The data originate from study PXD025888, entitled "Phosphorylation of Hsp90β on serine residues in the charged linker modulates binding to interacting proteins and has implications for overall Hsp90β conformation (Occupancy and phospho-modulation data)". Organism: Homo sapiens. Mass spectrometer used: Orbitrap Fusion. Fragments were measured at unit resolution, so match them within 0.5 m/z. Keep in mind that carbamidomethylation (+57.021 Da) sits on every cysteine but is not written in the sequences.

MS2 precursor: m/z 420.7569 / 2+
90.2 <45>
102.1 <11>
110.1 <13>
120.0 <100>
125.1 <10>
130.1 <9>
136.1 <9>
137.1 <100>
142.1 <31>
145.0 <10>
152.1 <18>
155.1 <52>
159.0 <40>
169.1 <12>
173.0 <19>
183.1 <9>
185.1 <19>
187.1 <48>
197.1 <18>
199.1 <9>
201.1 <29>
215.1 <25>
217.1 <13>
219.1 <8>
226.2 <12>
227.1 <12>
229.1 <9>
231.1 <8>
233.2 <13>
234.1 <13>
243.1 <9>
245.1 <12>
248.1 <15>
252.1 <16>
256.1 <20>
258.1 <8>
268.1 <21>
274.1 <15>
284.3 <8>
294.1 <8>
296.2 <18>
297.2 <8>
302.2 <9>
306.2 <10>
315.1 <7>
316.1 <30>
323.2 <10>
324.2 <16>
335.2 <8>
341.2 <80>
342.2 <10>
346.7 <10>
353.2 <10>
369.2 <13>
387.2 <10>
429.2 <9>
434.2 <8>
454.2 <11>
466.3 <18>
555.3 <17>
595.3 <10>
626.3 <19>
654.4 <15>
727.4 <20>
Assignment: LTATIWK[Label:13C(6)15N(2)]
Match probability: 99%
Modifications: a heavy SILAC label on K7 | Monoisotopic mass: 839.4996 Da | Precursor error: -0.5 ppm | Explained intensity: 41% | Bonds covered: 6 of 6 | Organism: Homo sapiens | Order not fixed by the main ion series: none
Peak labels: 137.1 = y_1-H2O, 155.1 = y_1, 159.0 = immonium W, 187.1 = a_2, 197.1 = b_2-H2O, 215.1 = b_2, 258.1 = a_3, 268.1 = b_3-H2O, 323.2 = y_2-H2O, 324.2 = y_2-NH3, 341.2 = y_2, 369.2 = b_4-H2O, 387.2 = b_4, 454.2 = y_3, 555.3 = y_4, 626.3 = y_5, 727.4 = y_6